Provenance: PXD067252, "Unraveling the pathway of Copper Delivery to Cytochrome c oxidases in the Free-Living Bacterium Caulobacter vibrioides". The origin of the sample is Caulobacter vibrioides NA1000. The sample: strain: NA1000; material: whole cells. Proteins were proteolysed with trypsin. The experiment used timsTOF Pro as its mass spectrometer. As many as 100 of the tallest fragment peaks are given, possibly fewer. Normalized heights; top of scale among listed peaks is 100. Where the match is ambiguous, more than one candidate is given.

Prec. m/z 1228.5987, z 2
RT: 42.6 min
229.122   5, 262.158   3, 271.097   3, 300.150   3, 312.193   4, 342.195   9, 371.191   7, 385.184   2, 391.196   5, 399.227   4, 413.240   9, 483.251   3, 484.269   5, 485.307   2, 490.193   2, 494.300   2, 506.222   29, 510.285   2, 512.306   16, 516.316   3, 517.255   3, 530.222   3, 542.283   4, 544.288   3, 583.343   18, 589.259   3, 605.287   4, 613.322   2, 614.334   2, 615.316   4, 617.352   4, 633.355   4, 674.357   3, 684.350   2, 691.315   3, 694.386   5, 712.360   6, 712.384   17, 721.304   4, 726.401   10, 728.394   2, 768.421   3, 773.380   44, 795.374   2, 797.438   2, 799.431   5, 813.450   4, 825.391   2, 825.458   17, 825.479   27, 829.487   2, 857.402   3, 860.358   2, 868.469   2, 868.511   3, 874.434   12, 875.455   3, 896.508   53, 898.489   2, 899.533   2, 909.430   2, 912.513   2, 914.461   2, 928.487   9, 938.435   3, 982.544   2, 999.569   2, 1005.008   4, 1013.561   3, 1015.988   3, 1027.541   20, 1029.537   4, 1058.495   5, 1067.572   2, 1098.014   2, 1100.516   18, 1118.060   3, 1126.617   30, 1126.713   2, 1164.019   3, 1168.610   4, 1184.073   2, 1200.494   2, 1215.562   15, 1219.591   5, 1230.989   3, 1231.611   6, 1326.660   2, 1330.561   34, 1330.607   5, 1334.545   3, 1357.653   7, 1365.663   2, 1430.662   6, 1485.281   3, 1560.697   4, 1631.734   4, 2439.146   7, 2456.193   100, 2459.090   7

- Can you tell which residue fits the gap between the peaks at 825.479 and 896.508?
  The match is alanine (A): gap 71.029, residue mass 71.037.

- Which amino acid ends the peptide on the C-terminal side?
  Residue: arginine (R).

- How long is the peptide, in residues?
  Residues: 23.

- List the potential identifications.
  EVIAVAEIAMVDDPETPAVDESR [0.95]

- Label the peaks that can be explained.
  y3 = 391.196 | y4 = 506.222 | y5 = 605.287 | y7 = 773.380 | y8 = 874.434 | y10 = 1100.516 | y11 = 1215.562 | y12 = 1330.561 | y14 = 1560.697 | y15 = 1631.734 | b2 = 229.122 | b4 = 413.240 | b5 = 512.306 | b6 = 583.343 | b7 = 712.384 | b8 = 825.479 | b9 = 896.508 | b10 = 1027.541 | b11 = 1126.617 | y8-NH3 = 857.402 | b5-H2O = 494.300 | b7-H2O = 694.386 | a9 = 868.511 | p-H2O^2+ = 1219.591 | p = 2456.193 | internal-AVAE = 371.191